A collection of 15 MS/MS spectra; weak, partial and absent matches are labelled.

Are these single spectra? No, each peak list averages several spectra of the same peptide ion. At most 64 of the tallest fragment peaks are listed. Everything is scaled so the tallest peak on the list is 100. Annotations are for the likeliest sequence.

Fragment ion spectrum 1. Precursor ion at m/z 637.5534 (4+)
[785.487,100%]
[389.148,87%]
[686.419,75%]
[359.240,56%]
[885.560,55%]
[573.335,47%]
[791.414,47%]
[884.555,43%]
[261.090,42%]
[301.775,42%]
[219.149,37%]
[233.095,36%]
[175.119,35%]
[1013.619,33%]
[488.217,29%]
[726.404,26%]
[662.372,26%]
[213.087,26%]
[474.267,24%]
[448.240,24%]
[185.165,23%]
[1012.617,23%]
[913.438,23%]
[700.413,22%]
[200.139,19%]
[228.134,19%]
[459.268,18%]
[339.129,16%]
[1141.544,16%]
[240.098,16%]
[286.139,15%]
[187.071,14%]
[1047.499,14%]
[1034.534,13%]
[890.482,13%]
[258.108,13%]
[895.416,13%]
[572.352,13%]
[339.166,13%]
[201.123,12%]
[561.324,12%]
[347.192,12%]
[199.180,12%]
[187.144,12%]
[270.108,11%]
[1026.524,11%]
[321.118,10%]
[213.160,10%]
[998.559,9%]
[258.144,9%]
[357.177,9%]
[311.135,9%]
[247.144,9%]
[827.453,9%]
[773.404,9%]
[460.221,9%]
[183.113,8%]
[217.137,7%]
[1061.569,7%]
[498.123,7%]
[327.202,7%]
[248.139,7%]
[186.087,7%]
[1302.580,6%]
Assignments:
m/z 347.19: y3
m/z 448.24: y4
m/z 561.32: y5
m/z 662.37: y6
m/z 791.41: y7
m/z 890.48: y8
m/z 1034.53: y10
m/z 247.14: b2
m/z 913.44: b8
m/z 1026.52: b9
m/z 1141.54: b10
m/z 258.14: y2-18
m/z 773.40: y7-18
m/z 219.15: a2
Rank 1: FVDEHTLALDC(+57.02)PDGSVETLTAEK
Certainty: 99%
Modified residues: carbamidomethylation on C11
Matched intensity: 18%
Organism: Escherichia coli

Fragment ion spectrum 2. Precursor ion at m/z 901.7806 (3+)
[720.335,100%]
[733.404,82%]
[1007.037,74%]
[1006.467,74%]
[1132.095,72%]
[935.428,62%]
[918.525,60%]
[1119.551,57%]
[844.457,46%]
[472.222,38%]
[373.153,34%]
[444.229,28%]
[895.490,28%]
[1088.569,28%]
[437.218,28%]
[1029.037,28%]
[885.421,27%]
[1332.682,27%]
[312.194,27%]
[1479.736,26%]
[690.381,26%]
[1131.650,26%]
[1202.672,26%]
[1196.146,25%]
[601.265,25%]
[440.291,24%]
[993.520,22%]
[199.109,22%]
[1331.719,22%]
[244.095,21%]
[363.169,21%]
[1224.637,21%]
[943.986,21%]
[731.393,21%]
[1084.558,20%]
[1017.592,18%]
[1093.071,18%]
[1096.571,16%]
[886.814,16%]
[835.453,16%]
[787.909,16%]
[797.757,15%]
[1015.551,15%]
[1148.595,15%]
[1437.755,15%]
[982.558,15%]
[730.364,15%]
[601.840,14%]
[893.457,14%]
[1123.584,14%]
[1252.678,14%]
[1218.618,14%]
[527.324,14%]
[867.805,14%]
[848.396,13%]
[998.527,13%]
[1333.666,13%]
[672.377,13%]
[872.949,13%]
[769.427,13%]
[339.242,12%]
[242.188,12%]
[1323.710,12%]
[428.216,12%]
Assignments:
m/z 437.22: y3
m/z 720.34: y6
m/z 848.40: y7
m/z 935.43: y8
m/z 1006.47: y9
m/z 1119.55: y10
m/z 1218.62: y11
m/z 1479.74: y13
m/z 872.95: y15^2+
m/z 943.99: y17^2+
m/z 993.52: y18^2+
m/z 1029.04: y19^2+
m/z 1093.07: y20^2+
m/z 244.10: b3
m/z 1084.56: y20-17^2+
m/z 1148.60: y21-17^2+
m/z 373.15: b4-18
Rank 1: GEGFQQAVAAHKFNVLASQPADFDR
Certainty: 99%
Modified residues: none
Matched intensity: 33%
Organism: Escherichia coli

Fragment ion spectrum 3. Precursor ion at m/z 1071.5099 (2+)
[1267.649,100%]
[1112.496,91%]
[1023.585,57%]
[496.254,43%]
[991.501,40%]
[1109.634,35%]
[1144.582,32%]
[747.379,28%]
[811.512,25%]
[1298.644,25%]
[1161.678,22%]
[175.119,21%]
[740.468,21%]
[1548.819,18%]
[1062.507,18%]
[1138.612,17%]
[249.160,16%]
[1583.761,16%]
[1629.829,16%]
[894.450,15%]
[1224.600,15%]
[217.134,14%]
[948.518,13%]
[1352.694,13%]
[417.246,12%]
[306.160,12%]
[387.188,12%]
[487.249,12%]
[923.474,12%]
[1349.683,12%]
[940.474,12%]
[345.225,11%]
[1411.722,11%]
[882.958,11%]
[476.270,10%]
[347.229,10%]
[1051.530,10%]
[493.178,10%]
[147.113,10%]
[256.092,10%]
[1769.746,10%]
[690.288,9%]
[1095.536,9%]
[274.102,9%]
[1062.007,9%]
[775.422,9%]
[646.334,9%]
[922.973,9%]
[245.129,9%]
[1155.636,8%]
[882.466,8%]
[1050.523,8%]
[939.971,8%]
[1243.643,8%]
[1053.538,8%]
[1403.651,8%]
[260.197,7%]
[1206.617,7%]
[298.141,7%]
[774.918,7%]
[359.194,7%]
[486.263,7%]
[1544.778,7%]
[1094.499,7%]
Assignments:
m/z 147.11: y1
m/z 260.20: y2
m/z 347.23: y3
m/z 476.27: y4
m/z 1224.60: y10
m/z 1352.69: y11
m/z 1548.82: y13
m/z 774.92: y13^2+
m/z 1062.51: parent-18^2+
m/z 775.42: y13^2+ isotope
Rank 1: FDDTN(+0.98)PVKEDIEYVESIK
Certainty: 90%
Modified residues: deamidation on N5
Matched intensity: 11%
Organism: Escherichia coli

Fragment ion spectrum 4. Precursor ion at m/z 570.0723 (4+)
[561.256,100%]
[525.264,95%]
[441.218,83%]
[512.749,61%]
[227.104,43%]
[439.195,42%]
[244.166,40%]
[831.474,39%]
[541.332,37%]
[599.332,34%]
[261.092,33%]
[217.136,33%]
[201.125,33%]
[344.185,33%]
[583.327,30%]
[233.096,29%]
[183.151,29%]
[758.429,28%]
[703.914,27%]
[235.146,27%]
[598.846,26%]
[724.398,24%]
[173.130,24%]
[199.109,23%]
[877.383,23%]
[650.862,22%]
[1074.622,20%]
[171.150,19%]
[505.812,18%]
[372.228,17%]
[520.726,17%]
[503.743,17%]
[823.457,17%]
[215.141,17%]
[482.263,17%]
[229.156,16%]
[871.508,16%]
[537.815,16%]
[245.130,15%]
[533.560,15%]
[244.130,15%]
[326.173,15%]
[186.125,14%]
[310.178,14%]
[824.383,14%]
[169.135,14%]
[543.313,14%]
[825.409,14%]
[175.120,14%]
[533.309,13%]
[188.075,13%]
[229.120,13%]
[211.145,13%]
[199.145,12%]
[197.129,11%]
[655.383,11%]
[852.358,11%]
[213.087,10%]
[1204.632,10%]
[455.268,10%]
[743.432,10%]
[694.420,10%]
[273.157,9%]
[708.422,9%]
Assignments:
m/z 310.18: y2
m/z 482.26: y4
m/z 708.42: y6
m/z 823.46: y7
m/z 831.47: y14^2+
m/z 533.31: y19^4+
m/z 245.13: b2
m/z 217.14: a2
m/z 533.56: y19^4+ isotope
Rank 1: FPSGKVPMQQLLKDLLTAYK
Certainty: 90%
Modified residues: none
Matched intensity: 11%
Organism: Escherichia coli

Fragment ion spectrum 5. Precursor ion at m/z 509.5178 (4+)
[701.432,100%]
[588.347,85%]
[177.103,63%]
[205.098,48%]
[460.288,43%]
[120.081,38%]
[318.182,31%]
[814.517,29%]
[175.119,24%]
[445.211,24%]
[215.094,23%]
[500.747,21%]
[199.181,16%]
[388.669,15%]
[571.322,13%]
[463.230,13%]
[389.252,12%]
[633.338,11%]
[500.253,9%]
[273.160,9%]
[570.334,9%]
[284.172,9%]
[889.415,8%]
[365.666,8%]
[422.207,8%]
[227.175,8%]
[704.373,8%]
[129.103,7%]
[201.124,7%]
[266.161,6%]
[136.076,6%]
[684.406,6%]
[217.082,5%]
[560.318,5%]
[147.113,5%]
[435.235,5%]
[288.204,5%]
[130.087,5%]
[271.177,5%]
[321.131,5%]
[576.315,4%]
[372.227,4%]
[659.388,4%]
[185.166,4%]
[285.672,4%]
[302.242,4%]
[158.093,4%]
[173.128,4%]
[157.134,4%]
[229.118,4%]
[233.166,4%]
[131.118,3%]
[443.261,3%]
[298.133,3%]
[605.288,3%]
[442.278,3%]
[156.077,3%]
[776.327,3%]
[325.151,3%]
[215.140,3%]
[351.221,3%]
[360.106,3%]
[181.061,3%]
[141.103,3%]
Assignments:
m/z 147.11: y1
m/z 284.17: y2
m/z 560.32: y4
m/z 659.39: y5
m/z 463.23: b4
m/z 576.32: b5
m/z 633.34: b6
m/z 704.37: b7
m/z 129.10: y1-18
m/z 130.09: y1-17
m/z 266.16: y2-18
m/z 435.24: a4
m/z 136.08: Y immonium
Rank 1: E(-18.01)TIHLGALDEDSIVYIHK
Certainty: 90%
Modified residues: cyclisation to pyroglutamate on E1
Matched intensity: 11%
Organism: Escherichia coli

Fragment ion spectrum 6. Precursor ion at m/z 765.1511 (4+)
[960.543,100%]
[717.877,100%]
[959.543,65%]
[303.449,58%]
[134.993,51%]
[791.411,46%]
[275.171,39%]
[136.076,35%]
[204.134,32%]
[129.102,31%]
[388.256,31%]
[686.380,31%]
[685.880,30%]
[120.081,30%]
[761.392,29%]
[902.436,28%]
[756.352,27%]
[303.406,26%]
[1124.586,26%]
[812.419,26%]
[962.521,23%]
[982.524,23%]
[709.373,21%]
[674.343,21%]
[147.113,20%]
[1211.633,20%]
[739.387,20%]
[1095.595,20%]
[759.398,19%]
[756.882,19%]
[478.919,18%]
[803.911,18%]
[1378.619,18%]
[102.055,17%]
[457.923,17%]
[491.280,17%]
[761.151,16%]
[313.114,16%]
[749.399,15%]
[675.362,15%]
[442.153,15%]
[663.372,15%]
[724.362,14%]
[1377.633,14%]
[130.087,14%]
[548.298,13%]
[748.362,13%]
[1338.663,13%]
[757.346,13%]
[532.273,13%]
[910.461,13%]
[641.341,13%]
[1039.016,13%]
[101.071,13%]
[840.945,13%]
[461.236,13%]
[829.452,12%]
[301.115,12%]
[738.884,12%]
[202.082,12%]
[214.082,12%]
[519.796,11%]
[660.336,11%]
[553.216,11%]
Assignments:
m/z 147.11: y1
m/z 204.13: y2
m/z 275.17: y3
m/z 388.26: y4
m/z 491.28: y9^2+
m/z 519.80: y10^2+
m/z 1095.60: y11
m/z 548.30: y11^2+
m/z 717.88: y15^2+
m/z 478.92: y15^3+
m/z 791.41: y16^2+
m/z 840.95: y17^2+
m/z 202.08: b3
m/z 738.88: b14^2+
m/z 812.42: b15^2+
m/z 1039.02: b21^2+
m/z 129.10: y1-18
m/z 130.09: y1-17
m/z 685.88: y15-64^2+
m/z 709.37: y15-17^2+
m/z 313.11: b4-18
m/z 442.15: b5-18
m/z 803.91: b15-17^2+
m/z 101.07: Q immonium
m/z 102.06: E immonium
m/z 120.08: F immonium
m/z 136.08: Y immonium
m/z 686.38: y15-64^2+ isotope
m/z 739.39: b14^2+ isotope
Rank 1: GGSEELYKKLNSAVFPGGQGGPLM(+15.99)HVIAGK
Certainty: 90%
Modified residues: oxidation on M24
Matched intensity: 47%
Organism: Escherichia coli

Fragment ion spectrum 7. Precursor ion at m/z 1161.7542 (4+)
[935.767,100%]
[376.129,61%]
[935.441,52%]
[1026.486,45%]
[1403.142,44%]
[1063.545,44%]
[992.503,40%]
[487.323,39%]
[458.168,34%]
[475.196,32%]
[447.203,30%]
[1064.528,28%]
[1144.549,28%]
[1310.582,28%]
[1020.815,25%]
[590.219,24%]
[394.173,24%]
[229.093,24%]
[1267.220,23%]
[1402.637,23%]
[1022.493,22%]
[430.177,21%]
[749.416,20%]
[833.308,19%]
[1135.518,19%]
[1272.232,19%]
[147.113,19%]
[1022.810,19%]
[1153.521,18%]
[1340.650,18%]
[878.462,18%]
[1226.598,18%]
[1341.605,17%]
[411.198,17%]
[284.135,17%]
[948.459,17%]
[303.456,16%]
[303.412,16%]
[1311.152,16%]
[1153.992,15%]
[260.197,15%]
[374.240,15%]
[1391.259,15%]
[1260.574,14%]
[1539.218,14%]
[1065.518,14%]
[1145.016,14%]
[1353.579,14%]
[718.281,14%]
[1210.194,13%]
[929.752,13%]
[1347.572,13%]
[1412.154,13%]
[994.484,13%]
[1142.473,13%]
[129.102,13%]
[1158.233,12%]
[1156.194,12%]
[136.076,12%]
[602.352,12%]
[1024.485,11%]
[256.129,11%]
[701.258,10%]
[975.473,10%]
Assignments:
m/z 147.11: y1
m/z 260.20: y2
m/z 374.24: y3
m/z 487.32: y4
m/z 602.35: y5
m/z 749.42: y6
m/z 878.46: y7
m/z 992.50: y8
m/z 1063.55: y9
m/z 1226.60: y10
m/z 948.46: y16^2+
m/z 1260.57: y21^2+
m/z 1156.19: y30^3+
m/z 229.09: b3
m/z 376.13: b4
m/z 475.20: b5
m/z 590.22: b6
m/z 129.10: y1-18
m/z 975.47: y8-17
m/z 411.20: b5-64
m/z 458.17: b5-17
m/z 447.20: a5
m/z 256.13: internal-PGT
m/z 136.08: Y immonium
Rank 1: GGNM(+15.99)VDRDWMDSSN(+0.98)PGTWTDESRHPDTQLN(+0.98)YANEFDLNIK
Certainty: 80%

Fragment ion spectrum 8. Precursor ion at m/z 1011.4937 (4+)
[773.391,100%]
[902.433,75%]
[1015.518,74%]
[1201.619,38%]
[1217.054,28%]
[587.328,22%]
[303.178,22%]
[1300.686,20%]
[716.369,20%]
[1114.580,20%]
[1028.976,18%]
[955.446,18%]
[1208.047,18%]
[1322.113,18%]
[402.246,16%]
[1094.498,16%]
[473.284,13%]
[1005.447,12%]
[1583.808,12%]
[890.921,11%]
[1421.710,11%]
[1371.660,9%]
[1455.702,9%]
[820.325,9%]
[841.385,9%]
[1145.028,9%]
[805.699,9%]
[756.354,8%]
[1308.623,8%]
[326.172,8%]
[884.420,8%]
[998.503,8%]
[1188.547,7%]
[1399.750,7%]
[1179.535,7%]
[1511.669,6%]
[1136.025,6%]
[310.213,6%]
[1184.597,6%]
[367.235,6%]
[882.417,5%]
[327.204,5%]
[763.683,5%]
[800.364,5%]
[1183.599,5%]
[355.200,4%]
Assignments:
m/z 303.18: y2
m/z 402.25: y3
m/z 473.28: y4
m/z 1583.81: y29^2+
m/z 820.33: b7
m/z 1005.45: b9
m/z 1511.67: b13
m/z 841.39: b15^2+
m/z 890.92: b16^2+
m/z 955.45: b17^2+
m/z 1028.98: b18^2+
m/z 1094.50: b19^2+
m/z 1145.03: b20^2+
m/z 763.68: b20^3+
m/z 1188.55: b21^2+
m/z 1217.05: b22^2+
m/z 1322.11: b24^2+
m/z 1371.66: b25^2+
m/z 998.50: y9-18
m/z 1184.60: y11-18
m/z 882.42: b16-17^2+
m/z 1136.03: b20-18^2+
m/z 1179.54: b21-18^2+
m/z 1208.05: b22-18^2+
m/z 1455.70: b27-18^2+
m/z 310.21: internal-PIV
m/z 355.20: internal-SGPI
m/z 367.24: internal-GPIV
Rank 1: GFYAEHDGKPFFDGLVEFMTSGPIVVSVLEGEN(+0.98)AVQR
Certainty: 90%
Modified residues: deamidation on N33
Matched intensity: 42%
Organism: Escherichia coli

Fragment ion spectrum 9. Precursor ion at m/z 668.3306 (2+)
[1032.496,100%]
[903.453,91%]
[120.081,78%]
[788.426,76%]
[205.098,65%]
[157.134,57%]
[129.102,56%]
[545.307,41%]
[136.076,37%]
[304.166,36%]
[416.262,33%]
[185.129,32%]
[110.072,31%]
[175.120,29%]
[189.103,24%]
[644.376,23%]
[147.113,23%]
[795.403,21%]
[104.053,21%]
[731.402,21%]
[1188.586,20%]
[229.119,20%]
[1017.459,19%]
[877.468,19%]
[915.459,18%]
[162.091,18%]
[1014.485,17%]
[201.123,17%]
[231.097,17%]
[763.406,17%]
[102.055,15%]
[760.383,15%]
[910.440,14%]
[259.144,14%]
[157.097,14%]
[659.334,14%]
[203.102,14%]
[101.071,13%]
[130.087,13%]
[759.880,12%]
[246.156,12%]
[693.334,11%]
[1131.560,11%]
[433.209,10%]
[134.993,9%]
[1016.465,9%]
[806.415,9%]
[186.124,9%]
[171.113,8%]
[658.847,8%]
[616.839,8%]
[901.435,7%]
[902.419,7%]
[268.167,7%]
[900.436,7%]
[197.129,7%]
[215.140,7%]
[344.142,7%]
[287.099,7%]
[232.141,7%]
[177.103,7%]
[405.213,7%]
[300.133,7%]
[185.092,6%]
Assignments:
m/z 246.16: y2
m/z 416.26: y4
m/z 545.31: y5
m/z 644.38: y6
m/z 731.40: y7
m/z 788.43: y8
m/z 903.45: y9
m/z 1032.50: y10
m/z 1131.56: y11
m/z 1188.59: y12
m/z 205.10: b2
m/z 304.17: b3
m/z 433.21: b4
m/z 1014.49: y10-18
m/z 177.10: a2
m/z 405.21: a4
m/z 129.10: internal-GV-28
m/z 157.10: internal-GV
m/z 171.11: internal-GL
m/z 201.12: internal-VE-28
m/z 229.12: internal-VE
m/z 344.14: internal-VED
m/z 102.06: E immonium
m/z 120.08: F immonium
Rank 1: FGVEDGSVEGLRA
Certainty: 99%
Modified residues: none
Matched intensity: 56%
Organism: Escherichia coli

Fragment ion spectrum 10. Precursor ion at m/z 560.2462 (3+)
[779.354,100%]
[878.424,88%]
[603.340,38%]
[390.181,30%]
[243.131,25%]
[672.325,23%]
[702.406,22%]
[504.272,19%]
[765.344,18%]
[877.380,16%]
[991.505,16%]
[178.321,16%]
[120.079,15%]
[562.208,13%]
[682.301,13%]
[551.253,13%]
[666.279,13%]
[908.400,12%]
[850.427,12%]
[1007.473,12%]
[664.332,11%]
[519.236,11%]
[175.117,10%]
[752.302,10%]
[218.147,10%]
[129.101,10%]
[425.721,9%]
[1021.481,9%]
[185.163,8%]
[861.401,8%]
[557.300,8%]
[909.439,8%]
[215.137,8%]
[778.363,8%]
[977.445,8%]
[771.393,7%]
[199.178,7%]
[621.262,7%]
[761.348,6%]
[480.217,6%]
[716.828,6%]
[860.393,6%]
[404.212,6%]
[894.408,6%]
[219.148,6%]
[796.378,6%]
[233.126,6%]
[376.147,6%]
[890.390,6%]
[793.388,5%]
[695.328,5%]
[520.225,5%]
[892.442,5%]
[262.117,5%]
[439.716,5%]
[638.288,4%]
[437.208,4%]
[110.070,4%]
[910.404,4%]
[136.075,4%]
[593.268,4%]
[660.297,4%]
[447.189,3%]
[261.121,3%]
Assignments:
m/z 218.15: y2
m/z 404.21: y4
m/z 519.24: y5
m/z 682.30: y6
m/z 779.35: y7
m/z 390.18: y7^2+
m/z 910.40: y8
m/z 262.12: b2
m/z 638.29: b6
m/z 129.10: y1-18
m/z 761.35: y7-18
m/z 447.19: y8-17^2+
m/z 621.26: b6-17
m/z 752.30: b7-17
m/z 376.15: internal-PYD
m/z 562.21: internal-PYDAD
m/z 120.08: F immonium
m/z 136.08: Y immonium
Rank 1: FNYGVGMMPYDADAK
Certainty: 99%
Modified residues: none
Matched intensity: 32%
Organism: Escherichia coli

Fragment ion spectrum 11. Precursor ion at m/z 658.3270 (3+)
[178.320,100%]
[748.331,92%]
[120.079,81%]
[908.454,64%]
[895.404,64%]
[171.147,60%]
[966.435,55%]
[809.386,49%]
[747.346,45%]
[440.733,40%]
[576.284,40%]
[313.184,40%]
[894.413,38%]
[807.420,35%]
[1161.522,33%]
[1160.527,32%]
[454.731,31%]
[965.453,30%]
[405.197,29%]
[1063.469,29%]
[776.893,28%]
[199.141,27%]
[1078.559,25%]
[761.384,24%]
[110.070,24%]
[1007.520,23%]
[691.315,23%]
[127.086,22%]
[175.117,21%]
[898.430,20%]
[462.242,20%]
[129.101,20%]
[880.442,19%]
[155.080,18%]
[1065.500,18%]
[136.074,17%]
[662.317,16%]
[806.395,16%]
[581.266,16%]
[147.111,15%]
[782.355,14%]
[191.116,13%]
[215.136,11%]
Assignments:
m/z 175.12: y1
m/z 462.24: y3
m/z 576.28: y4
m/z 691.32: y5
m/z 748.33: y6
m/z 895.40: y7
m/z 966.44: y8
m/z 1065.50: y9
m/z 809.39: b8
m/z 405.20: b8^2+
m/z 908.45: b9
m/z 454.73: b9^2+
m/z 1007.52: b10
m/z 1078.56: b11
m/z 171.15: internal-VV-28
m/z 199.14: internal-VV
m/z 110.07: H immonium
m/z 120.08: F immonium
Rank 1: FPDAHLGAVVAFGN(+0.98)NTWR
Certainty: 90%
Next best: FPDAHLGAVVAFGNN(+0.98)TWR (10%)
These differ only in where the modification sits.
Modified residues: deamidation on N14
Matched intensity: 52%
Organism: Escherichia coli

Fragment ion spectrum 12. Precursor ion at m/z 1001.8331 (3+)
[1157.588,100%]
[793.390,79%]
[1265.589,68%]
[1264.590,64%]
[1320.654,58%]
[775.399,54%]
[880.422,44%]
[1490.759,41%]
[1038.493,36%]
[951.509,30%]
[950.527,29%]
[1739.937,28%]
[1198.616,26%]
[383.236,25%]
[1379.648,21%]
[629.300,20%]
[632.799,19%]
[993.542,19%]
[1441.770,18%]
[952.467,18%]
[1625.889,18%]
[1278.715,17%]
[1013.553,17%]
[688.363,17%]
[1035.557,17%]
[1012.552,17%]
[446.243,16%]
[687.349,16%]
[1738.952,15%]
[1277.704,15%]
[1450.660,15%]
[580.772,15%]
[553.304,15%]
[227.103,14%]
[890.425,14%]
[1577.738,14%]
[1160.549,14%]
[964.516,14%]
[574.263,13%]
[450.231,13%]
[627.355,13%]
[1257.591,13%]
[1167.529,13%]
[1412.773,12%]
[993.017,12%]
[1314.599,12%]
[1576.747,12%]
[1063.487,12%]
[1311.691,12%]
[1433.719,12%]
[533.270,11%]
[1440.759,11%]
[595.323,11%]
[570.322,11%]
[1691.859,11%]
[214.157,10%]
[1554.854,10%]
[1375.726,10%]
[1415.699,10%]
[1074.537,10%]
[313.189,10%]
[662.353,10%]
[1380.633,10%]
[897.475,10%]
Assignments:
m/z 446.24: y4
m/z 533.27: y5
m/z 793.39: y7
m/z 880.42: y8
m/z 1038.49: y10
m/z 1167.53: y11
m/z 1264.59: y12
m/z 632.80: y12^2+
m/z 1379.65: y13
m/z 1450.66: y14
m/z 1277.70: b13
m/z 1440.76: b14
m/z 1739.94: b17
m/z 1412.77: a14
m/z 1265.59: y12 isotope
m/z 1278.72: b13 isotope
m/z 1380.63: y13 isotope
m/z 1441.77: b14 isotope
Rank 1: GGSFIGLNPIHALYLAN(+0.98)PESASPYSPSSR
Certainty: 65%
Next best: GGSFIGLN(+0.98)PIHALYLANPESASPYSPSSR (25%)
These differ only in where the modification sits.

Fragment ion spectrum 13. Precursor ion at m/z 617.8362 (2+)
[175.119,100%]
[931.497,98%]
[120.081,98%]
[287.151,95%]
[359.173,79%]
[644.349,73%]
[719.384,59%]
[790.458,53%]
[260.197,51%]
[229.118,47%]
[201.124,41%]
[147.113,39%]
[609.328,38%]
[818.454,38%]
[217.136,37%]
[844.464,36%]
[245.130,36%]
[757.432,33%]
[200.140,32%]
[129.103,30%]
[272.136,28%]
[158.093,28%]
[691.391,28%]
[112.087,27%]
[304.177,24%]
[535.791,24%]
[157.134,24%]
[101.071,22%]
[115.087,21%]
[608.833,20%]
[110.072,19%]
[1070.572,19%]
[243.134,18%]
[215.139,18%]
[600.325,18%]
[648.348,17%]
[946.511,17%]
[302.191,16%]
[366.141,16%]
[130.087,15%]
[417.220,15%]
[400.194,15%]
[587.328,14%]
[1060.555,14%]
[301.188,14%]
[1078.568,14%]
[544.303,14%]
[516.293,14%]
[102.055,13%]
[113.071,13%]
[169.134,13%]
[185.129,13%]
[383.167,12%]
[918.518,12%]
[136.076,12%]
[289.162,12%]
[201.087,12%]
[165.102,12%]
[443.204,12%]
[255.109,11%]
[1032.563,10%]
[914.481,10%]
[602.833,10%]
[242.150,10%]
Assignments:
m/z 175.12: y1
m/z 289.16: y2
m/z 417.22: y3
m/z 516.29: y4
m/z 587.33: y5
m/z 644.35: y6
m/z 757.43: y7
m/z 844.46: y8
m/z 931.50: y9
m/z 544.30: y10^2+
m/z 304.18: b2
m/z 648.35: b6
m/z 719.38: b7
m/z 818.45: b8
m/z 946.51: b9
m/z 1060.56: b10
m/z 158.09: y1-17
m/z 272.14: y2-17
m/z 400.19: y3-17
m/z 1070.57: y10-17
m/z 535.79: y10-17^2+
m/z 287.15: b2-17
m/z 691.39: a7
m/z 790.46: a8
m/z 918.52: a9
m/z 1032.56: a10
m/z 608.83: parent-18^2+
m/z 609.33: parent-17^2+
m/z 201.12: internal-SL
m/z 242.15: internal-LGA
m/z 101.07: Q immonium
m/z 112.09: R-17 immonium
m/z 120.08: F immonium
Rank 1: FRSSLGAVQNR
Certainty: 99%
Modified residues: none
Matched intensity: 63%
Organism: Escherichia coli

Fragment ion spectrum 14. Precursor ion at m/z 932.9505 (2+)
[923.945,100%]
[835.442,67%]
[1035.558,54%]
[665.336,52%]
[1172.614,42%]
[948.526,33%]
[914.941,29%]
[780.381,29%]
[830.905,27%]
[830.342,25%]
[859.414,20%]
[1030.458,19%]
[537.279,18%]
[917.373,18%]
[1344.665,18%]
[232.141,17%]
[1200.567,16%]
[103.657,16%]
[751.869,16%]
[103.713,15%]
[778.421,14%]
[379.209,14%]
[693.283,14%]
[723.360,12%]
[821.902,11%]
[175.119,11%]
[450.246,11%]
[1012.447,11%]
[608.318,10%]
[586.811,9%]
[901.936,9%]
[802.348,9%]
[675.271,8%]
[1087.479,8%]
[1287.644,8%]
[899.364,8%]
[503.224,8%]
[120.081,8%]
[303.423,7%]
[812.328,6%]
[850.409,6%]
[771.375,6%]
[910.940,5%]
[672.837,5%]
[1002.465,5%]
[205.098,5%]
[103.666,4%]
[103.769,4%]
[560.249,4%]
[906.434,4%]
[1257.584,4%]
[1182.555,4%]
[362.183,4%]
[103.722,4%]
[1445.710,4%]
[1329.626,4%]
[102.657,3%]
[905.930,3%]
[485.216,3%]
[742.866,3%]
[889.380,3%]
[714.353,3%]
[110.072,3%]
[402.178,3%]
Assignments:
m/z 175.12: y1
m/z 232.14: y2
m/z 379.21: y3
m/z 450.25: y4
m/z 537.28: y5
m/z 608.32: y6
m/z 665.34: y7
m/z 778.42: y8
m/z 835.44: y9
m/z 948.53: y10
m/z 1035.56: y11
m/z 1172.61: y12
m/z 586.81: y12^2+
m/z 1287.64: y13
m/z 1344.67: y14
m/z 672.84: y14^2+
m/z 1445.71: y15
m/z 723.36: y15^2+
m/z 751.87: y16^2+
m/z 780.38: y17^2+
m/z 830.91: y18^2+
m/z 859.41: y19^2+
m/z 205.10: b2
m/z 693.28: b8
m/z 830.34: b9
m/z 917.37: b10
m/z 1030.46: b11
m/z 1087.48: b12
m/z 1200.57: b13
m/z 1257.58: b14
m/z 362.18: y3-17
m/z 714.35: y15-18^2+
m/z 742.87: y16-18^2+
m/z 771.38: y17-18^2+
m/z 821.90: y18-18^2+
m/z 850.41: y19-18^2+
m/z 402.18: b5-18
m/z 503.22: b6-18
m/z 560.25: b7-18
m/z 675.27: b8-18
m/z 812.33: b9-18
m/z 899.36: b10-18
m/z 1012.45: b11-18
m/z 1182.56: b13-18
m/z 802.35: a9
m/z 889.38: a10
m/z 1002.47: a11
m/z 923.95: parent-18^2+
m/z 110.07: H immonium
m/z 120.08: F immonium
Rank 1: FGTGGTGDHSLGLGASAFGR
Certainty: 99%
Modified residues: none
Matched intensity: 88%

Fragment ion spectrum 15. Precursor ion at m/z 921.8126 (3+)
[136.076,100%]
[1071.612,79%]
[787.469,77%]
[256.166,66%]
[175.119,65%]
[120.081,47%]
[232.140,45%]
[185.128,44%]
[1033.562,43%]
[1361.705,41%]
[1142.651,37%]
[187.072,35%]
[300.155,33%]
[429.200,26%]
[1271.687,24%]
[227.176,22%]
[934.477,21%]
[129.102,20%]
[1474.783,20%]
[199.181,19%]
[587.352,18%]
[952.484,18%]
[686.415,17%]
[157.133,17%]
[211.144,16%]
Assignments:
m/z 175.12: y1
m/z 232.14: y2
m/z 587.35: y5
m/z 686.42: y6
m/z 787.47: y7
m/z 1071.61: y10
m/z 1142.65: y11
m/z 1271.69: y12
m/z 187.07: b2
m/z 300.16: b3
m/z 429.20: b4
m/z 952.48: y17-17^2+
m/z 199.18: internal-LL-28
m/z 227.18: internal-LL
m/z 136.08: Y immonium
Rank 1: GELEITSINQMYLEAGNLTVELLGR
Certainty: 90%
Modified residues: none
Matched intensity: 65%
Organism: Escherichia coli

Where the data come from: Species of origin: Escherichia coli. Acquired with HCD fragmentation.